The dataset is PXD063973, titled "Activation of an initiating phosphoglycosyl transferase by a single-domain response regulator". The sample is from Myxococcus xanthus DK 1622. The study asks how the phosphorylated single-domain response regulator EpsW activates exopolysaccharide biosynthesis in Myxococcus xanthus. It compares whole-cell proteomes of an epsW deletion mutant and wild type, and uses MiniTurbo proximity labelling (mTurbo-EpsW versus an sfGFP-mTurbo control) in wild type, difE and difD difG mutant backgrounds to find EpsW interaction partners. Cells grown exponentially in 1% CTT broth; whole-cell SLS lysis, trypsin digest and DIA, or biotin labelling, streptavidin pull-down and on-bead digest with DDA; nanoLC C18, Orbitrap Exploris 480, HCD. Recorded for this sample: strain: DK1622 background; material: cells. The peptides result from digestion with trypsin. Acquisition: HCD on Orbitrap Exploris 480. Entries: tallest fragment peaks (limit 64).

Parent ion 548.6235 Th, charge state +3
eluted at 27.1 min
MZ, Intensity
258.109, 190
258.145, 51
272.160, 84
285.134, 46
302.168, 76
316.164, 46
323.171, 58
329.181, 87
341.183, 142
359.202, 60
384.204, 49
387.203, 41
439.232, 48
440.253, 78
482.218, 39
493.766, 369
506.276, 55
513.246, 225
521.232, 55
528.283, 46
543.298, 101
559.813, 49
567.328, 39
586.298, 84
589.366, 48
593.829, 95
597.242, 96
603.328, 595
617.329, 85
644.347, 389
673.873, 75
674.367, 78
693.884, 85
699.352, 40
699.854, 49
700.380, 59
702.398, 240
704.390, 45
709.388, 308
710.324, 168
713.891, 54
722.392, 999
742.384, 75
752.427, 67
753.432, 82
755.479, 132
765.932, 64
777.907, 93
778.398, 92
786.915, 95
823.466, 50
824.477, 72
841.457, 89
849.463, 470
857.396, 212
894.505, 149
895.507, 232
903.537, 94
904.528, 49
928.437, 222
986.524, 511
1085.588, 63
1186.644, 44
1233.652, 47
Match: AEGVTTVHFVPSMLR
Estimated confidence: 99%
Elemental formula: C73H118N20O21S | Monoisotopic mass: 1642.8501 Da | Error: -0.9 ppm | Bonds covered: 11 of 14 | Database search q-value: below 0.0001 | Source protein: Non-ribosomal peptide synthetase/polyketide synthase (MXAN_3779, Q1D5W2) | Organism: Myxococcus xanthus
Annotated peaks: 722.39 y13^2; 603.33 y5; 986.52 y8; 849.46 y7; 644.35 y11^2; 493.77 y8^2; 702.40 y6; 258.11 b3; 543.30 y9^2; 593.83 y10^2; 786.92 y14^2; 777.91 y14-H2O^2; 778.40 y14-NH3^2; 693.88 y12^2; 586.30 y5-NH3; 302.17 y5^2; 1085.59 y9; 506.28 y4; 258.15 int(GVT); 384.20 int(VHF); 439.23 int(TTVH); 285.13 int(HF); 1186.64 y10
Likely co-fragmented peptide: SIAAYSLLTR (2+, m/z 547.81): 272.16 b3; 589.37 y5; 752.43 y6; 823.47 y7; 894.51 y8